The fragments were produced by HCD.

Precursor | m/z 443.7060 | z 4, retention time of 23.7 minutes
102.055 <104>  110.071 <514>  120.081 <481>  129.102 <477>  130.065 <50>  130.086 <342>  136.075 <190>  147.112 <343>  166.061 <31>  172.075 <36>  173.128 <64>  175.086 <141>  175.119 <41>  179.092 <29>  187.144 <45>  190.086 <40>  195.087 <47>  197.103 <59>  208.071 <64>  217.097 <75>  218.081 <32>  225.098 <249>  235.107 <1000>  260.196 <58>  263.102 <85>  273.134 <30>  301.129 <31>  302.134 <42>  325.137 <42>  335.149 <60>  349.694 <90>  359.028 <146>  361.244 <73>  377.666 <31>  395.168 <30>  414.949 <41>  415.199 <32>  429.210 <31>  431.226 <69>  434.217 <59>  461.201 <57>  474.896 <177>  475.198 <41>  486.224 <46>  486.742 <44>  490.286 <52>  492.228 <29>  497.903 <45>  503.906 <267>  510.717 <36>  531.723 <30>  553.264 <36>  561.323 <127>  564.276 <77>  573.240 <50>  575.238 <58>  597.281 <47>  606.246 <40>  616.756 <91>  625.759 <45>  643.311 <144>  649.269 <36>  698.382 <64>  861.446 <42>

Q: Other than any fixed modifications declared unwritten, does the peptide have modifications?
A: Yes. Mods: deamidation on N1.

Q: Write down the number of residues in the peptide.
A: 15 residues long.

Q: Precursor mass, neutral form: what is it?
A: The neutral mass is 1770.795 Da, from (m/z − 1.00728) × 4.

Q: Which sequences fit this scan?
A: N(+0.98)FSHGTHEYHAETIK
Reliability: 99%

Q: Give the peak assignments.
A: 235.107 (a2), 110.071 (immonium H), 120.081 (immonium F), 129.102 (y1-H2O), 147.112 (y1), 130.086 (y1-NH3), 503.906 (y13^3+), 225.098 (internal SH), 136.075 (immonium Y), 474.896 (y12^3+), 643.311 (y11^2+), 561.323 (y5), 102.055 (immonium E), 349.694 (y6^2+), 263.102 (b2), 564.276 (y9^2+), 361.244 (y3), 431.226 (y7^2+), 698.382 (y6), 197.103 (internal SH-CO), 260.196 (y2), 490.286 (y4), 195.087 (internal HG), 486.742 (y8-H2O^2+), 861.446 (y7), 302.134 (internal AET), 414.949 (y14^4+), 606.246 (b10^2+), 415.199 (y14^4+ M+1), 429.210 (y11^3+), 301.129 (internal YH), 273.134 (internal YH-CO)